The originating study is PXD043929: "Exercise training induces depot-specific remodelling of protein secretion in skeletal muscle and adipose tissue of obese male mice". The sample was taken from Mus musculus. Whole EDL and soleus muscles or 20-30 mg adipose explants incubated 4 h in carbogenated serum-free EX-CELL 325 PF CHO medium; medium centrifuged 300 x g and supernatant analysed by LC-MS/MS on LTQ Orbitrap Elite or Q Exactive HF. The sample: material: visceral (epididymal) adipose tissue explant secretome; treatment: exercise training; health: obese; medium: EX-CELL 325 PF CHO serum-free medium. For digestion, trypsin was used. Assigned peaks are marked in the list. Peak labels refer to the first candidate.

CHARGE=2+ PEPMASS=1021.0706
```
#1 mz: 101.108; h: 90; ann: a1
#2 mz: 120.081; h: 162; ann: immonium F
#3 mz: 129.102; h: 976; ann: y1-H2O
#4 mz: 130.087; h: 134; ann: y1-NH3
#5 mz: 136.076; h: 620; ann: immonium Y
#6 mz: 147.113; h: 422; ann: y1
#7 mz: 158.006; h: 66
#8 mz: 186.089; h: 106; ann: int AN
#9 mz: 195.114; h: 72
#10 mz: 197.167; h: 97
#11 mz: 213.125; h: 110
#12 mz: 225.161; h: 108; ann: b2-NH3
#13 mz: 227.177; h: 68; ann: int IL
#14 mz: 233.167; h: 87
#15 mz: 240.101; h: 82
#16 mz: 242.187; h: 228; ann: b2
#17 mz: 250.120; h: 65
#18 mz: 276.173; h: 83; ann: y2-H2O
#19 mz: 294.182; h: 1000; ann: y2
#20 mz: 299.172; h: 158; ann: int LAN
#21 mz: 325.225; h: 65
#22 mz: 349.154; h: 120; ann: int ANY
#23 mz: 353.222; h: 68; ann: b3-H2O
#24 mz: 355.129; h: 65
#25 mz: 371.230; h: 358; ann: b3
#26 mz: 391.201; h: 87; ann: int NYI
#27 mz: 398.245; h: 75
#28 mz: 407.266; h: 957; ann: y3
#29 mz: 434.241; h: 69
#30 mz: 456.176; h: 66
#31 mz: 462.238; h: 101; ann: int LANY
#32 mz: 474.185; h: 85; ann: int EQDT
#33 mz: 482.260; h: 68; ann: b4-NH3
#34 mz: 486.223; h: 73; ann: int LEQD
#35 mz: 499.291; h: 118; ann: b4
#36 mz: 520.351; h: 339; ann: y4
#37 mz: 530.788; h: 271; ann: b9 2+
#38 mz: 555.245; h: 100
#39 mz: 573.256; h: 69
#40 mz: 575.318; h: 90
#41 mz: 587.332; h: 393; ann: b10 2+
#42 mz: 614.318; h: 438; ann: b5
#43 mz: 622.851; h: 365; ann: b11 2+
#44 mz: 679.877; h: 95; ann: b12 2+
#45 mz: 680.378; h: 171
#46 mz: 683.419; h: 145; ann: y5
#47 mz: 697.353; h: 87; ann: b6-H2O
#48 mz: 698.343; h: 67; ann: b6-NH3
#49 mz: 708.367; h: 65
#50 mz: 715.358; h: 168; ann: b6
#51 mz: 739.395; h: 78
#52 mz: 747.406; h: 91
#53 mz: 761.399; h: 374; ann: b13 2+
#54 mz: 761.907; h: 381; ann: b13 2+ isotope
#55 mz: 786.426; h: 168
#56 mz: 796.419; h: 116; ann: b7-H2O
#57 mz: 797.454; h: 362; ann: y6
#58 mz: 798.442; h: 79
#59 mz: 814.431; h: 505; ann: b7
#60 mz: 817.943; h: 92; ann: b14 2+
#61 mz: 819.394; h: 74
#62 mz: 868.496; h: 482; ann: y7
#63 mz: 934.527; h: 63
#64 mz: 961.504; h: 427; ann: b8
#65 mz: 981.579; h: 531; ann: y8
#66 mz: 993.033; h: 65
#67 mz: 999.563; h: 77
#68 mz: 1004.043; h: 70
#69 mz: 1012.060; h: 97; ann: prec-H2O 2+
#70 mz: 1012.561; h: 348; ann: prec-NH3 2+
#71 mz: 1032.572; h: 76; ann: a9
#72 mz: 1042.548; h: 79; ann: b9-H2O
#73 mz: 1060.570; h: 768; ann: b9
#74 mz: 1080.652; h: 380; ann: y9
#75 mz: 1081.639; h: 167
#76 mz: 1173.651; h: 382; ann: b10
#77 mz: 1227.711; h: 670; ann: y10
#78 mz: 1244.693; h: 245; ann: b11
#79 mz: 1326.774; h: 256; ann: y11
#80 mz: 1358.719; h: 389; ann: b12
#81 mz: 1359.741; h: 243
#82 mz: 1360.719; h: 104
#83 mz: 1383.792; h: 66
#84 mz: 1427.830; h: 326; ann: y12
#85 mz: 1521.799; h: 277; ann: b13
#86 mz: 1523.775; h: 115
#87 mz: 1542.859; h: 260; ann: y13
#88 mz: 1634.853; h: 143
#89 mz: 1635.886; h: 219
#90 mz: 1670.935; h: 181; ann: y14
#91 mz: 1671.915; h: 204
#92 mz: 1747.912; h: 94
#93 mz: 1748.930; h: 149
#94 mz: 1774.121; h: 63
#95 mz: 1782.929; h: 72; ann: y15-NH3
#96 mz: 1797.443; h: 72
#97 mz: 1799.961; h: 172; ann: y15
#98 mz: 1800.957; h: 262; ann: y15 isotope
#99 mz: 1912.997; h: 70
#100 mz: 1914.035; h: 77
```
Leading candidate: KLEQDTVFVLANYILFK (0.99)
PTMs: none | Molecular formula: C98H153N21O26 | Calculated mass: 2040.1296 Da | Precursor mass error: -1.4 ppm | Share of listed intensity explained: 81% | Bond coverage: 15 of 16 | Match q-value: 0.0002 | Protein: Alpha-1-antitrypsin 1-5 (Serpina1e, Q00898) | Measured neutral mass: 2040.127 Da | Stretches of unproven order: K1-L2